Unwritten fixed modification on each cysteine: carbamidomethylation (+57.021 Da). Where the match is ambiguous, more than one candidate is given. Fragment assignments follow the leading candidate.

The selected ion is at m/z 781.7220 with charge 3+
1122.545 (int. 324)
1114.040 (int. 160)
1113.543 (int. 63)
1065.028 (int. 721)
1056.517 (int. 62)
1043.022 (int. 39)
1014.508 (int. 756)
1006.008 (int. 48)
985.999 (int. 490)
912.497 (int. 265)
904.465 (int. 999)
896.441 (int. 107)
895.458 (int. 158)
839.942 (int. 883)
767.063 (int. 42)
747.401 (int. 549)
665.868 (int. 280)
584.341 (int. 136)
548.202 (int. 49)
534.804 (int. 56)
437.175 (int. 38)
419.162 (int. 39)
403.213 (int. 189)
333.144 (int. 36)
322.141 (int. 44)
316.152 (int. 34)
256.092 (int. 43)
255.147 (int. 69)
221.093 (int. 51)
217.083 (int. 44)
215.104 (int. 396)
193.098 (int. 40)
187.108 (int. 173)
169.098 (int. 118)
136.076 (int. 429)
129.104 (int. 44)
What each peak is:
403.213 y3 +MPR
912.497 y8
534.804 y9++ +R
584.341 y10++ +V
665.868 y11++ +Y
747.401 y12++ +Y
839.942 y14++ +NA
904.465 y15++ +E
985.999 y16++ +Y
1014.508 y17++ +G
1065.028 y18++ +T
1122.545 y19++ +D
215.104 b2 +VD
316.152 b3 +T
255.147 y2-NH3
1056.517 y18-NH3++
1113.543 y19-H2O++
1114.040 y19-NH3++
187.108 a2
169.098 int. PA
193.098 int. GY-CO
217.083 int. DT
221.093 int. GY
322.141 int. TGY
136.076 Y immonium
Shortlist:
1. VDTGYENAYYVRPAIVEMPR - 0.99
Elemental formula: C105H159N27O32S
Precursor error: +3.3 ppm
Taxon: Brucella abortus
Order not shown by the fragments: N7-A8, P13-E17, M18-R20

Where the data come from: The biological material was derived from Brucella abortus. Sample details: strain: 104-M; material: cells. The proteins were cleaved with trypsin. Acquisition was done on Q Exactive.